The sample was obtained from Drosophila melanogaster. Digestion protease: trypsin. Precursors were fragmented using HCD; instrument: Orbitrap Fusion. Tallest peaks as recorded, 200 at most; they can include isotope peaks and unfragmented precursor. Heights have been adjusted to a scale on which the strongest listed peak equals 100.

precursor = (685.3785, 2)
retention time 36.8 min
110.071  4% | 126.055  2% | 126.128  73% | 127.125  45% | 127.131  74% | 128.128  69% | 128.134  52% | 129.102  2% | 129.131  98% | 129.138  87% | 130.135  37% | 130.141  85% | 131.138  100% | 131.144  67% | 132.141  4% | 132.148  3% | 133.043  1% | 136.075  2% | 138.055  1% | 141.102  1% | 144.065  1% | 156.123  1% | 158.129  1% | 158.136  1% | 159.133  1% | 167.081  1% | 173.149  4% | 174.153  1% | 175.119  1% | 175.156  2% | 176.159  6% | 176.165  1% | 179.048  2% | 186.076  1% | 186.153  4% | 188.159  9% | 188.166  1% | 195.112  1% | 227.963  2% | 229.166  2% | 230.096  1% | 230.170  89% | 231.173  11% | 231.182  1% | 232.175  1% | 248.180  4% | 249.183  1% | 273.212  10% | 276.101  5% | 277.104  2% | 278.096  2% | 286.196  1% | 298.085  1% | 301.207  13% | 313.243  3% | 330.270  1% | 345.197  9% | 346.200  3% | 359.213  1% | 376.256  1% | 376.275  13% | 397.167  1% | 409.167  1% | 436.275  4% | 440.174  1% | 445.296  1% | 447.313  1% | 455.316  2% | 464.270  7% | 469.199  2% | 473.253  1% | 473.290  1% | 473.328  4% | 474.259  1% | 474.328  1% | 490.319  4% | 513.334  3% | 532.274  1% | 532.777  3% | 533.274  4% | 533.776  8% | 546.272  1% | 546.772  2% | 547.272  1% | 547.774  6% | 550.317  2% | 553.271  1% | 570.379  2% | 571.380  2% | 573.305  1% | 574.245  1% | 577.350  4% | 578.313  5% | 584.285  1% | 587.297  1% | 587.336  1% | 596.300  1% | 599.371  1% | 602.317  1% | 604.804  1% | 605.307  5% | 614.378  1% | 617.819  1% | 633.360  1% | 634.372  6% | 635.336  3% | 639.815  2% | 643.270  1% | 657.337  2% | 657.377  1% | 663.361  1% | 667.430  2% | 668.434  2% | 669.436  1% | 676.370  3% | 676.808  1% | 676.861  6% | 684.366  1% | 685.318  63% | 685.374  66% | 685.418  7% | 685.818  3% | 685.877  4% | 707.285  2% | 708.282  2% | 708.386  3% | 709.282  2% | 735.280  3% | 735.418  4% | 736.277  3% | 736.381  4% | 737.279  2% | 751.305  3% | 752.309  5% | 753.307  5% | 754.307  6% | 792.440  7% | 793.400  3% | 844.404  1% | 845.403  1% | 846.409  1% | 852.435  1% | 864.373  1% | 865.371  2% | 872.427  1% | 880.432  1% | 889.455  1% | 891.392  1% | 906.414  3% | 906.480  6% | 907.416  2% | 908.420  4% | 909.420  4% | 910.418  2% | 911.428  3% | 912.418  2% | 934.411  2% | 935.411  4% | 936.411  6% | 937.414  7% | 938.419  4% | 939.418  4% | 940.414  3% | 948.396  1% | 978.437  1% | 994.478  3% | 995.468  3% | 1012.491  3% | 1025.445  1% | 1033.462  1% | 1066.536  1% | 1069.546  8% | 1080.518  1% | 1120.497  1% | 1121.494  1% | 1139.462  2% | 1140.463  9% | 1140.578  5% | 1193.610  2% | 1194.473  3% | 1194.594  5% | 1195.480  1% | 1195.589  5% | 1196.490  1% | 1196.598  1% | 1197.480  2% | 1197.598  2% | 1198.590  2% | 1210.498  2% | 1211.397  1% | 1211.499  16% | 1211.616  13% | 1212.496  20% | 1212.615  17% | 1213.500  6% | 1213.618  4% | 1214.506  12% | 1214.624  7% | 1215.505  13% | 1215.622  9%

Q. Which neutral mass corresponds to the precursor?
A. The m/z less the proton mass (1.00728), all multiplied by 2, is 1368.742 Da.

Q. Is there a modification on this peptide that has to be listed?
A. Yes, the peptide bears a TMT 6/10/11-plex tag on the N-terminus and a TMT 6/10/11-plex tag on K9.

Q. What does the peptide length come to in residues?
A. Residue count: 9.

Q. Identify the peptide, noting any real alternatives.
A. [TMT6plex]-AYNGTGSNK[TMT6plex]
Probability correct: 99%

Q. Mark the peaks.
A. reporter (131.138), reporter (129.131), cleaved tag (230.170), reporter (129.138), reporter (130.141), reporter (127.131), reporter (126.128), reporter (128.128), reporter (131.144), prec^2 (685.374), reporter (128.134), reporter (127.125), reporter (130.135), b1 (301.207), y1 (376.275), cleaved tag M+1 (231.173), a1 (273.212), y8 (1069.546), y6 (792.440), b2 (464.270), y4 (634.372), y7 (906.480), prec-NH3^2 (676.861), b3 (578.313), reporter M+1 (132.141), b5 (736.381), y5 (735.418), y3 (577.350), prec^2 M+1 (685.877), y2 (490.319), a2 (436.275), b4 (635.336), b8 (994.478), reporter M+1 (132.148), prec-H2O^2 (676.370), a5 (708.386), b6 (793.400), a3 (550.317), immonium Y (136.075), b7 (880.432), y7-NH3 (889.455), cleaved tag M+2 (232.175), a7 (852.435), y2-NH3 (473.290)

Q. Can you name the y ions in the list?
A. y1, y2, y3, y4, y5, y6, y7 and y8.

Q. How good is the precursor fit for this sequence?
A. Taking 685.3774 as the calculated m/z, the error equals +1.5 ppm.